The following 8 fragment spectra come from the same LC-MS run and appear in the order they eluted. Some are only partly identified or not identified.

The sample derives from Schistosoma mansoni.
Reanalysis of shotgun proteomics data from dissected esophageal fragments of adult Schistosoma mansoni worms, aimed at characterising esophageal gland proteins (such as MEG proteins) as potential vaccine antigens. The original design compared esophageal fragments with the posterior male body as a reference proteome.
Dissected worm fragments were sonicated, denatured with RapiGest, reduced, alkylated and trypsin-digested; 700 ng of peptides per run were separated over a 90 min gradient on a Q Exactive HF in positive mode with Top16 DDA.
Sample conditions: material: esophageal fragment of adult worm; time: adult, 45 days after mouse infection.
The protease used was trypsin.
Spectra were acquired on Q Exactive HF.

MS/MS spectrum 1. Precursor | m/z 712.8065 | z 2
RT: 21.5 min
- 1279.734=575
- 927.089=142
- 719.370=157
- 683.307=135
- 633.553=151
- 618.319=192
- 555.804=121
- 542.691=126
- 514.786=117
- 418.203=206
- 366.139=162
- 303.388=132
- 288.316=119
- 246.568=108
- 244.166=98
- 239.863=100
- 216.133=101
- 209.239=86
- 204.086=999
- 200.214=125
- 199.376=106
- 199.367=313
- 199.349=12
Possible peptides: {"GSMDSNNTTVNER": "90%"}
Mods: none | Neutral mass: 1423.598 Da
Peak annotations: 418.203: y3 | 618.319: y5 | 719.370: y6

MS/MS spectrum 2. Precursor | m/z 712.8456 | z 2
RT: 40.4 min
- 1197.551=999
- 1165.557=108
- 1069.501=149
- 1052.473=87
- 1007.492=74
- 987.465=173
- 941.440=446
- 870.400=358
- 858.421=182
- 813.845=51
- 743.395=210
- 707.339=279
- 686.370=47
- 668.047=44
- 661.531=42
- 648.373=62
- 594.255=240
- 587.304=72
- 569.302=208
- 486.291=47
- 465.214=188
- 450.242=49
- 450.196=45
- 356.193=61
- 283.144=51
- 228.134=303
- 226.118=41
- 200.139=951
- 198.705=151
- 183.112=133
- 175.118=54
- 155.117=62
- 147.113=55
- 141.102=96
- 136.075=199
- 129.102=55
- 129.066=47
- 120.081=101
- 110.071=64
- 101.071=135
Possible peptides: {"NIGAQAYIEC(cam)SAK": "99%"}
Mods: carbamidomethylation on C10 | Neutral mass: 1423.677 Da
Peak annotations: 1197.551: y11 | 200.139: a2 | 941.440: y8 | 870.400: y7 | 228.134: b2 | 707.339: y6 | 594.255: y5 | 136.075: imm(Y) | 465.214: y4 | 1069.501: y9 | 101.071: imm(Q) | 1052.473: y9-NH3 | 356.193: b4 | 147.113: y1 | 129.102: y1-H2O | 129.066: int GA

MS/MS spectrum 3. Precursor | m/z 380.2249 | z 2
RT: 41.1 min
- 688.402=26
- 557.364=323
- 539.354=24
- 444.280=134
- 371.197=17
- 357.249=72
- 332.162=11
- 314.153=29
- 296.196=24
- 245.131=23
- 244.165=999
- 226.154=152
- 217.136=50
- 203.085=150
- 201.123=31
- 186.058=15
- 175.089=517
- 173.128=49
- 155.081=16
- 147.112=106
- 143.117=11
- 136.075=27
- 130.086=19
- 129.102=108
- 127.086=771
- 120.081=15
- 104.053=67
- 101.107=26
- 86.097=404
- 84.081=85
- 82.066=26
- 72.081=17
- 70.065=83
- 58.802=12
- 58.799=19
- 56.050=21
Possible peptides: {"AMLSIPK": "99%"}
Mods: none | Neutral mass: 758.435 Da
Peak annotations: 244.165: y2 | 175.089: a2 | 86.097: imm(L/I) | 557.364: y5 | 226.154: y2-H2O | 203.085: b2 | 444.280: y4 | 129.102: y1-H2O | 147.112: y1 | 84.081: imm(K-NH3) | 70.065: imm(P) | 357.249: y3 | 104.053: imm(M) | 217.136: int ML-CO | 173.128: int LS-CO | 201.123: int LS | 314.153: int MLS-H2O | 688.402: y6 | 101.107: imm(K) | 539.354: y5-H2O | 245.131: int ML | 130.086: y1-NH3 | 332.162: int MLS

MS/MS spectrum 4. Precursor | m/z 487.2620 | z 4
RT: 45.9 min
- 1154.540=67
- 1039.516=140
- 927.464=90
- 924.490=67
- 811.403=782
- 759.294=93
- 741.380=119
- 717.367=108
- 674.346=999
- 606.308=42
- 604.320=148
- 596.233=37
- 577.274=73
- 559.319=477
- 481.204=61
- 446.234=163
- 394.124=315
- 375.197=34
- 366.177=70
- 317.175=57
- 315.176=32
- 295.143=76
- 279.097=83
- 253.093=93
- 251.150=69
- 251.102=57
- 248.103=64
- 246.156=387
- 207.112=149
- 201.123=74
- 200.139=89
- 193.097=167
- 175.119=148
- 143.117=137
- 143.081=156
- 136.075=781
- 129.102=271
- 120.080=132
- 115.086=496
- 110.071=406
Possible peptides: {"GVNLPGAHVDLPAVSEKDK": "60%"}
Neutral mass: 1945.019 Da
Peak annotations: 110.071: imm(H) | 129.102: a2 | 295.143: y5-NH3++ | 606.308: y5
Likely also present: AAYDDLHDLAEAR, 3+, precursor 487.23. Ions: 143.081: b2 | 175.119: y1 | 246.156: y2 | 375.197: y3 | 446.234: y4 | 559.319: y5 | 674.346: y6 | 811.403: y7 | 924.490: y8 | 1039.516: y9 | 1154.540: y10

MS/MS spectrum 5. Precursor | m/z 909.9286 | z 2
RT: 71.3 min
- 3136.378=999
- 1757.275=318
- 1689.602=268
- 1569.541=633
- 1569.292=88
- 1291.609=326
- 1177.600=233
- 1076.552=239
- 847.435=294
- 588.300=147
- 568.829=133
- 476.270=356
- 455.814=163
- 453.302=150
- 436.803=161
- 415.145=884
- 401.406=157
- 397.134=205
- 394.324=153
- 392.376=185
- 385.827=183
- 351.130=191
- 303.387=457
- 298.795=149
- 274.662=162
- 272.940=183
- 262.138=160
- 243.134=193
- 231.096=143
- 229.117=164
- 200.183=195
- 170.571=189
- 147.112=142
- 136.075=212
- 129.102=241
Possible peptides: {"(pyro)-QSTDLDTEVELETLDK": "90%"}
Mods: cyclisation to pyroglutamate on the N-terminus | Neutral mass: 1817.843 Da
Peak annotations: 415.145: b4 | 476.270: y4 | 1291.609: y11 | 847.435: y7 | 129.102: y1-H2O | 397.134: b4-H2O | 262.138: y2 | 147.112: y1

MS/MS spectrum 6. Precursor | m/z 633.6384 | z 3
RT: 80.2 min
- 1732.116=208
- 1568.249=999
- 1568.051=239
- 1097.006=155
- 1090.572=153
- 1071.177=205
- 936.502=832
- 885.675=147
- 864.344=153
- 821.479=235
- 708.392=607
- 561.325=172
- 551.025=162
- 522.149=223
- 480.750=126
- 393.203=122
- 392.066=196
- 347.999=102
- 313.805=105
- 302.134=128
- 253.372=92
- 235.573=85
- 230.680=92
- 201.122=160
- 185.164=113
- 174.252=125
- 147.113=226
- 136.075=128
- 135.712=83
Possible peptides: {"M(ox)SDGDLTGAVDLFTEAIK": "90%"}
Mods: oxidation on M1 | Neutral mass: 1897.893 Da
Peak annotations: 936.502: y8 | 708.392: y6 | 821.479: y7 | 147.113: y1 | 522.149: b5 | 561.325: y5 | 864.344: b9 | 302.134: int TEA

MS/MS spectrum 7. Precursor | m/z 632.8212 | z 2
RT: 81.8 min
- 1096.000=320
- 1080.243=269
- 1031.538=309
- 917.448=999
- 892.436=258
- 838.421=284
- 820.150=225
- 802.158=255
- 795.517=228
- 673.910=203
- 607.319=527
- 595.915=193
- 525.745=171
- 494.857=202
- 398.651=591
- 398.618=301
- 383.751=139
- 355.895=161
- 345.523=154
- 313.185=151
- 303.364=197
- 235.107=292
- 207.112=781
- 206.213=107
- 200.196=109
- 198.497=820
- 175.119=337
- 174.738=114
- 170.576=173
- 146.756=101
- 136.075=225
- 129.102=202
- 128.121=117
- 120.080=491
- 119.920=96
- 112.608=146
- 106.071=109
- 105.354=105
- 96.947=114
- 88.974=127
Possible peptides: {"SFIYFFLGDR": "90%"}
Mods: none | Neutral mass: 1263.628 Da
Peak annotations: 917.448: y7 | 207.112: a2 | 607.319: y5 | 120.080: imm(F) | 175.119: y1 | 235.107: b2 | 136.075: imm(Y)

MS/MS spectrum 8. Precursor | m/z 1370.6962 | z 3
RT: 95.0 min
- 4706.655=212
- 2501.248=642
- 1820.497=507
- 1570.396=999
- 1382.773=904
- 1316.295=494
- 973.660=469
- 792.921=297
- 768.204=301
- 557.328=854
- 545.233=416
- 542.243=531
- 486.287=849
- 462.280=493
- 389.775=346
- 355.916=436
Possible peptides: {"SSSFAEFSQSYAIPETVDPLSVSAQVVGNTLVLEAPLEK": "60%"}
Neutral mass: 4109.067 Da
Peak annotations: 1382.773: y13 | 557.328: y5 | 486.287: y4 | 542.243: int PETVD